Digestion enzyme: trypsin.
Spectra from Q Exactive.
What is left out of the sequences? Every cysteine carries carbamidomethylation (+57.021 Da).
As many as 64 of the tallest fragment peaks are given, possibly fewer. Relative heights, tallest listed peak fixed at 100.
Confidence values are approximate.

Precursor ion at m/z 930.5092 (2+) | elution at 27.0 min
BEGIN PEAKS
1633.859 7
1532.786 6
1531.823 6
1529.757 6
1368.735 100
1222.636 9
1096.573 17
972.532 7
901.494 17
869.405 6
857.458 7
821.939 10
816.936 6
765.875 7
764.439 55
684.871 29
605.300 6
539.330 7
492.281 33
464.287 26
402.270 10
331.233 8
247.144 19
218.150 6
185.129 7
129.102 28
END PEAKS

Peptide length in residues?
Number of residues: 17.

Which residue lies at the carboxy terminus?
Residue: lysine (K).

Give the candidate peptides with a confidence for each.
KVTYPGLEAHPQHALAK
Estimated confidence: 99%

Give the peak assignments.
1368.74 y(13), 764.44 y(7), 492.28 b(4), 684.87 y(13)++, 129.10 y(1)-H2O, 464.29 a(4), 901.49 y(8), 1096.57 b(10), 821.94 b(15)++, 402.27 y(4), 331.23 y(3), 857.46 b(16)++, 539.33 y(5), 185.13 int AL, 972.53 y(9), 816.94 y(15)++, 605.30 int PGLEAH, 218.15 y(2)

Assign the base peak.
That's y(13) at m/z 1368.735, in other words the last 13 residues (PGLEAHPQHALAK), charge 1+.

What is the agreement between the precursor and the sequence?
The calculated value is m/z 930.5100, and the resulting error is -0.8 ppm.

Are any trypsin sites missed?
1 left uncut: after K1.